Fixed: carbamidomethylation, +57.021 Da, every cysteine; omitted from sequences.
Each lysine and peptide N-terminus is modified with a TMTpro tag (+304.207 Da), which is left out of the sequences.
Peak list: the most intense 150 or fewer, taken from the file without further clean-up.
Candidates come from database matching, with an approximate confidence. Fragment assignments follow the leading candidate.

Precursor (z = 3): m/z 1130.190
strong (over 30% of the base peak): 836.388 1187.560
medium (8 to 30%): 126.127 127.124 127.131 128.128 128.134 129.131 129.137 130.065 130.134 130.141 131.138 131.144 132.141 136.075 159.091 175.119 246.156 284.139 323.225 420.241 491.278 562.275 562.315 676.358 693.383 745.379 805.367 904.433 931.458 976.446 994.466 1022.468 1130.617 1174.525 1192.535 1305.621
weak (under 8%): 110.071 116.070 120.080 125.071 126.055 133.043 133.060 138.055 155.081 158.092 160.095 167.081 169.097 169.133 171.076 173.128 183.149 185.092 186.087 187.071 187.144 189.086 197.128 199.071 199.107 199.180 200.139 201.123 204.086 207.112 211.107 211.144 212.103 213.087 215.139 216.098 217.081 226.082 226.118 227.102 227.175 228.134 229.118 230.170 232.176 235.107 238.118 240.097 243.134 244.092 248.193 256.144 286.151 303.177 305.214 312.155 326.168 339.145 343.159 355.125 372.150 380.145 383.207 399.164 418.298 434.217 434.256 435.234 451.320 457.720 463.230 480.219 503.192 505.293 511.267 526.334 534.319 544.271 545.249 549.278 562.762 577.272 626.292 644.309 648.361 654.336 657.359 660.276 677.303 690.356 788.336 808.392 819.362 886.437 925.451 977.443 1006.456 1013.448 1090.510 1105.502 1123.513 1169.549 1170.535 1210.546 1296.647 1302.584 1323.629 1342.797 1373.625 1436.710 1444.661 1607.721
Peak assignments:
175.119,y1+ +R
303.177,y2+ +Q
434.217,y3+ +M
562.275,y4+ +Q
677.303,y5+ +D
805.367,y6+ +Q
904.433,y7+ +V
1090.510,y8+ +W
1187.560,y9+ +P
1302.584,y10+ +D
1373.625,y11+ +A
1444.661,y12+ +A
1607.721,y13+ +Y
420.241,b1+ +D
491.278,b2+ +A
562.315,b3+ +A
676.358,b4+ +N
836.388,b5+ +C
1022.468,b6+ +W
1123.513,b7+ +T
1210.546,b8+ +S
1323.629,b9+ +L
1436.710,b10+ +L
158.092,y1-NH3+
286.151,y2-NH3+
545.249,y4-NH3+
660.276,y5-NH3+
788.336,y6-NH3+
1169.549,y9-H2O+
1170.535,y9-NH3+
819.362,b5-NH3+
1105.502,b7-H2O+
1192.535,b8-H2O+
1305.621,b9-H2O+
534.319,a3+
648.361,a4+
808.392,a5+
994.466,a6+
171.076,int TS-H2O
173.128,int SL-CO
185.092,int DP-CO
186.087,int AN
187.071,int AD
189.086,int TS
199.071,int ES-H2O
199.180,int LL-CO
200.139,int VQ-CO
201.123,int SL
207.112,int YA-CO
213.087,int DP
215.139,int LE-CO
216.098,int QD-CO
217.081,int ES
227.175,int LL
228.134,int VQ
235.107,int YA
243.134,int LE
244.092,int QD
256.144,int PW-CO
284.139,int PW
343.159,int VQD
372.150,int QDQ
380.145,int SEY
383.207,int PWV
399.164,int DPW
503.192,int QDQM
511.267,int PWVQ
626.292,int PWVQD
133.043,C(cam) immonium
136.075,Y immonium
159.091,W immonium
305.214,tag ion
126.127,tag reporter
127.124,tag reporter
127.131,tag reporter
128.128,tag reporter
128.134,tag reporter
129.131,tag reporter
129.137,tag reporter
130.134,tag reporter
130.141,tag reporter
131.138,tag reporter
131.144,tag reporter
132.141,tag reporter
160.095,W immonium isotope
What it could be: {"DAANCWTSLLESEYAADPWVQDQMQR": 0.99}
Modified residues: only the fixed ones
Elemental formula: C140[13C]7H219N37[15N]2O49S2
Calculated monoisotopic mass: 3387.5461 Da
Explained intensity: 76%
Bond coverage: 23 of 25
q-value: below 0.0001
Protein match: NudC domain-containing protein 2 (Nudcd2, Q9CQ48)
Protein's organism: Mus musculus
Measured neutral mass: 3387.548 Da

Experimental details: Sample species: Mus musculus. Recorded for this sample: material: chondrocytes; extract: total protein (unenriched); fraction: 09. Peptides were generated by digestion with trypsin. Measurements were performed with Orbitrap Fusion Lumos as the instrument.